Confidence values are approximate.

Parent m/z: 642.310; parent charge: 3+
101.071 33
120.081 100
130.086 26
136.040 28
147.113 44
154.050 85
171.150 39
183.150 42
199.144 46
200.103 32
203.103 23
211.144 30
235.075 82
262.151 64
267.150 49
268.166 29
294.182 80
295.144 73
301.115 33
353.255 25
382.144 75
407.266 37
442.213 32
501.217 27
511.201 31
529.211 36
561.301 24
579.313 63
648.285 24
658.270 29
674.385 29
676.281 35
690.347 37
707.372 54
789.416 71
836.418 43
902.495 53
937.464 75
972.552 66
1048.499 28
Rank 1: SM[Oxidation]FFFLAQTEQGDIFK (very strong, 99%)
PTMs: oxidation on M2
Chemical formula: C90H129N19O26S
Monoisotopic mass: 1923.9077 Da
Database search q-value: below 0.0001
Measured neutral mass: 1923.908 Da
Annotated peaks: 101.071 = immonium Q, 120.081 = immonium F, 130.086 = y1-NH3, 147.113 = y1, 200.103 = int(AQ), 235.075 = b2, 267.150 = int(FF-CO), 294.182 = y2, 295.144 = int(FF), 301.115 = int(QGD), 382.144 = b3, 407.266 = y3, 442.213 = int(FFF), 501.217 = a4, 511.201 = b4-H2O, 529.211 = b4, 561.301 = y5-H2O, 579.313 = y5, 648.285 = a5, 658.270 = b5-H2O, 676.281 = b5, 690.347 = y6-NH3, 707.372 = y6, 836.418 = y7, 937.464 = y8, 1048.499 = y9-NH3

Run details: Recorded for this sample: material: SDS-PAGE gel band of immunoprecipitate; treatment: immunoprecipitation with monoclonal antibody; extract: antibody pull-down, in-gel digest. Cleaved with trypsin. Tandem mass spectra were obtained by HCD.